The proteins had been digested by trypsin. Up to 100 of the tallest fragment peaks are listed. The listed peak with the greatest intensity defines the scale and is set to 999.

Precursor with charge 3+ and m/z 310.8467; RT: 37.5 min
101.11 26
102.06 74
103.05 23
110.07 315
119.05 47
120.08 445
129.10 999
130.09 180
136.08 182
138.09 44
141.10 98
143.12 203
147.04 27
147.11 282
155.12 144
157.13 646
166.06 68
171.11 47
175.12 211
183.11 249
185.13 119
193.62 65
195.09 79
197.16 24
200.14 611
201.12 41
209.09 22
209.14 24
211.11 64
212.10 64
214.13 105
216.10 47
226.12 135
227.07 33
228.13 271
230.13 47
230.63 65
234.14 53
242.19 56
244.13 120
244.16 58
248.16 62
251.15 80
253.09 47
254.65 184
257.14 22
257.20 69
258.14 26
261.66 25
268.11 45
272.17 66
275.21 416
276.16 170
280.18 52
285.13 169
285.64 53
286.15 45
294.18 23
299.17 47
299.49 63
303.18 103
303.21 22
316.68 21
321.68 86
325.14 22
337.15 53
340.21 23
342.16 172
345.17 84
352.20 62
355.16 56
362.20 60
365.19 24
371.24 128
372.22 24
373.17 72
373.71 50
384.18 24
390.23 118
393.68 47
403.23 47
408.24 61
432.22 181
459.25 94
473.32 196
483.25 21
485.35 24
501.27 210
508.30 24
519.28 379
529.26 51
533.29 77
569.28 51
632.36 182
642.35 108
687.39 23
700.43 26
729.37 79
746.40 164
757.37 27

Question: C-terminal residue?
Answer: Lysine [K].

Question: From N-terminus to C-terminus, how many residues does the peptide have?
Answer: Peptide length = 8 residues.

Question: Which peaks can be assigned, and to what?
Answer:
mz,ion
101.11,Imm-K
102.06,Imm-E
129.10,y1-H2O
130.09,y1-NH3
147.11,y1
157.13,a2
185.13,b2
257.20,y2-H2O
275.21,y2
299.17,b3
316.68,y5^2
355.16,int EDK-H2O
365.19,y6-NH3^2
372.22,y3-H2O
373.17,int EDK
373.71,y6^2
390.23,y3
501.27,y4-H2O
519.28,y4
632.36,y5
729.37,y6-NH3
746.40,y6

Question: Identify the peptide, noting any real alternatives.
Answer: ALNIEDKK (confidence 99%)

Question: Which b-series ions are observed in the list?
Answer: b2 and b3.